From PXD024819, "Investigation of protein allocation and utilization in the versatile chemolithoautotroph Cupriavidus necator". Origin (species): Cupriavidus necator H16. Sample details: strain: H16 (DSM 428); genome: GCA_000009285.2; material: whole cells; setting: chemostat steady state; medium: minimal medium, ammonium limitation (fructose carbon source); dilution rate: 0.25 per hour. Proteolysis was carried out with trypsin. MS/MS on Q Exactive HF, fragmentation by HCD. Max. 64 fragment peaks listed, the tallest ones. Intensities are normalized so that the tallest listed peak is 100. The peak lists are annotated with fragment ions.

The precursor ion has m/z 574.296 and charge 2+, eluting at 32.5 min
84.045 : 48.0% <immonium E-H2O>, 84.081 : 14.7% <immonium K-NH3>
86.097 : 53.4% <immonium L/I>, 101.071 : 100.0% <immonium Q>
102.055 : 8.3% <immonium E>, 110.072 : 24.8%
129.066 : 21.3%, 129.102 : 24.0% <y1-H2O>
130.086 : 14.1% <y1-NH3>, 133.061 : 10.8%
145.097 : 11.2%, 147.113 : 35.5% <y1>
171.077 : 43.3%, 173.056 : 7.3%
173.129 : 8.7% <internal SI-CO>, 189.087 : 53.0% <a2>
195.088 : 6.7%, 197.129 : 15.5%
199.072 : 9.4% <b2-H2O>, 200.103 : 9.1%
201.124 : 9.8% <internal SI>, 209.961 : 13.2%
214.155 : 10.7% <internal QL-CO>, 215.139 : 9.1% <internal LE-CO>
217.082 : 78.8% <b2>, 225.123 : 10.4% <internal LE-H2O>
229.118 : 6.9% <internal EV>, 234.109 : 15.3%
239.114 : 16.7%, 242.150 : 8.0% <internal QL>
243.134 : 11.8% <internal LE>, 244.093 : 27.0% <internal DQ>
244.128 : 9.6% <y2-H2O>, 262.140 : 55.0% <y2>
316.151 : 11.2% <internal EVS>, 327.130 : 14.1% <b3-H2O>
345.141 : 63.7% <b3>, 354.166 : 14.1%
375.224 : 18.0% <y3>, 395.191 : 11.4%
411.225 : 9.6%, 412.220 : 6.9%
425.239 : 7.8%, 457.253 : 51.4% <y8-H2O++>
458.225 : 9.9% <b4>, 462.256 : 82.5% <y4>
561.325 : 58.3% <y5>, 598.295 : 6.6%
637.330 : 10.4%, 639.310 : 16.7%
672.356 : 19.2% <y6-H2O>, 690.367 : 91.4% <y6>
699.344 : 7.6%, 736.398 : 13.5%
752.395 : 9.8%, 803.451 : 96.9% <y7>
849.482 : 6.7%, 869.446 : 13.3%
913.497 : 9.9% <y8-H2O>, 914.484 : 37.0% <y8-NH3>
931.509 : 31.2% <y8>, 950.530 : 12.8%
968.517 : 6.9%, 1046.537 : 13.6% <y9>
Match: TDQLEVSIDK (0.99)
Modified residues: none
Bond coverage: 9 of 9
Precursor neutral mass: 1146.577 Da
Residues whose order the peaks leave open: none